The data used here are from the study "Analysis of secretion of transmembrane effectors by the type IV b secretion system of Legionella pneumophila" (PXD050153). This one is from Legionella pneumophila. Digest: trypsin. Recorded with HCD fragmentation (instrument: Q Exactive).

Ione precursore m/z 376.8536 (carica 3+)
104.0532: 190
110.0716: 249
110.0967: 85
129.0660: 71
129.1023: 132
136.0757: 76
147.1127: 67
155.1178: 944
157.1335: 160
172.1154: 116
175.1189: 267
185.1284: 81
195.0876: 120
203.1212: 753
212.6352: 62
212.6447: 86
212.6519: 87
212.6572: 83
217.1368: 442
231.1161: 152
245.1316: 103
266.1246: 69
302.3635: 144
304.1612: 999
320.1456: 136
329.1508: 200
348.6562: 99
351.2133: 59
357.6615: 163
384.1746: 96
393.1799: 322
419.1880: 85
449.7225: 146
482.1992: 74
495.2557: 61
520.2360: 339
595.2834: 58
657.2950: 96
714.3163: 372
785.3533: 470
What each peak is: 175.1189 (y1 +R), 304.1612 (y2 +E), 419.1880 (y3 +D), 520.2360 (y4 +T), 657.2950 (y5 +H), 329.1508 (y5++), 714.3163 (y6 +G), 357.6615 (y6++), 785.3533 (y7 +A), 393.1799 (y7++), 449.7225 (y8++ +I), 231.1161 (b2 +VM), 320.1456 (y5-H2O++), 348.6562 (y6-H2O++), 384.1746 (y7-H2O++), 203.1212 (a2), 129.0660 (internal AG), 157.1335 (internal IA-CO), 185.1284 (internal IA), 195.0876 (internal GH), 217.1368 (internal MI-CO), 245.1316 (internal MI), 266.1246 (internal AGH), 104.0532 (imm. M), 110.0716 (imm. H)
Interpretation: VMIAGHTDER
Probability: 99%
Modifications: none
Theoretical neutral mass: 1127.5393 Da
Error: -0.3 ppm
Share of listed intensity explained: 74%
Cleavages seen: 8 of 9
Taxon: Legionella pneumophila
Neutral mass: 1127.539 Da
Residues whose order the peaks leave open: V1-M2